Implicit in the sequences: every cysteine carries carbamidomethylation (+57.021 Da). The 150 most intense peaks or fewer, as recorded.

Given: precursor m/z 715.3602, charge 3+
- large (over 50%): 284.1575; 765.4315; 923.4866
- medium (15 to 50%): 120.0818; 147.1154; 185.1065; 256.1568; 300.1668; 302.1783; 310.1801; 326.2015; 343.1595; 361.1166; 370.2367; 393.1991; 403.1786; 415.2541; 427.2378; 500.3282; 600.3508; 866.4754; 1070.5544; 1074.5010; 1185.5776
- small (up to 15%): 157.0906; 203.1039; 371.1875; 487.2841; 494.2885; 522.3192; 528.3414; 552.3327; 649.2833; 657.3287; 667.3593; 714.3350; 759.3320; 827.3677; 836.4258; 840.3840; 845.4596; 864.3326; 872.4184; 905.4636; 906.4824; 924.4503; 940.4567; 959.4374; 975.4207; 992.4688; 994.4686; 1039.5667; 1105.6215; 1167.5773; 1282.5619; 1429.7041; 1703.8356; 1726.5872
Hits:
#1 TTVLLADMNDFGTVNEIYK	99%
Chemical formula: C95H150N22O32S
Calculated monoisotopic mass: 2143.0507 Da
Bond coverage: 12 of 18
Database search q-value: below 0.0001
Measured neutral mass: 2143.059 Da
Fragment assignments: 120.08 [immonium F]; 147.12 [y1]; 203.10 [b2]; 284.16 [b3-H2O]; 302.18 [b3]; 310.18 [y2]; 361.12 [internal DMN]; 415.25 [b4]; 528.34 [b5]; 765.43 [y6]; 845.46 [b8]; 866.48 [y7]; 905.46 [y8-H2O]; 923.49 [y8]; 1070.55 [y9]; 1074.50 [b10]; 1167.58 [y10-H2O]; 1185.58 [y10]; 1703.84 [b16-H2O]

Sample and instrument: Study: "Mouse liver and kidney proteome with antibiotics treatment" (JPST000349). Biological source: Mus musculus. Recorded for this sample: material: kidney. Protein cleavage by trypsin. Instrument: TripleTOF 5600.